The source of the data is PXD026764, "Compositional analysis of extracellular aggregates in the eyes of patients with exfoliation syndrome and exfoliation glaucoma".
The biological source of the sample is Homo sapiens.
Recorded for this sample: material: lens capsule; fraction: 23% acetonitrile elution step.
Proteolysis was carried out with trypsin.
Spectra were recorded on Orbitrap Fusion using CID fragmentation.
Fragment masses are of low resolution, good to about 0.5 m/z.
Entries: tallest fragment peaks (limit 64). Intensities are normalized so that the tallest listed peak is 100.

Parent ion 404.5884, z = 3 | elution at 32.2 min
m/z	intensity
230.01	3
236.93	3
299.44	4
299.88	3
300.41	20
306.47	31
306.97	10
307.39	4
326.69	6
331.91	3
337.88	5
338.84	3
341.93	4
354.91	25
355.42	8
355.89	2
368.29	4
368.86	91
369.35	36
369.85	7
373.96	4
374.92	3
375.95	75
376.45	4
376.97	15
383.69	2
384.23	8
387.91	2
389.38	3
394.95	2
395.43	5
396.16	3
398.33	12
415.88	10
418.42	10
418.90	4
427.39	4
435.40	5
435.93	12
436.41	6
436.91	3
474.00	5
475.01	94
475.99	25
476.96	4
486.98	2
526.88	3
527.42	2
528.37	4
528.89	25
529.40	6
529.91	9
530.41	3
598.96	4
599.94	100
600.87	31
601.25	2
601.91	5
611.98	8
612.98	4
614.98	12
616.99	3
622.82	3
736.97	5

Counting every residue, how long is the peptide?
The peptide has 7 residues.

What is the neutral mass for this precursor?
A neutral mass of 1210.743 Da follows from (m/z − 1.00728) × 3.

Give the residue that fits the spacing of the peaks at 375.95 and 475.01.
Gap 99.06: valine (V), residue mass 99.07.

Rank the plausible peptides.
[TMT6plex]-GEIAHVK[TMT6plex] (prob. 0.85) or anything else (prob. 0.15)

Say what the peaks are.
y1 375.95 | y2 475.01 | y3 611.98 | y3++ 306.47 | b2 415.88 | b3 528.89 | b4 599.94 | b4++ 300.41 | b5++ 368.86 | b6++ 418.42 | a2 387.91 | y2 M+1 475.99 | b4 M+1 600.87 | y3 M+1 612.98

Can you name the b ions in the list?
b2, b3, b4, b5 and b6.

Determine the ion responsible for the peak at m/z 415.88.
The annotation at m/z 415.88 is b2, which stands for the first 2 residues (GE), charge 1+.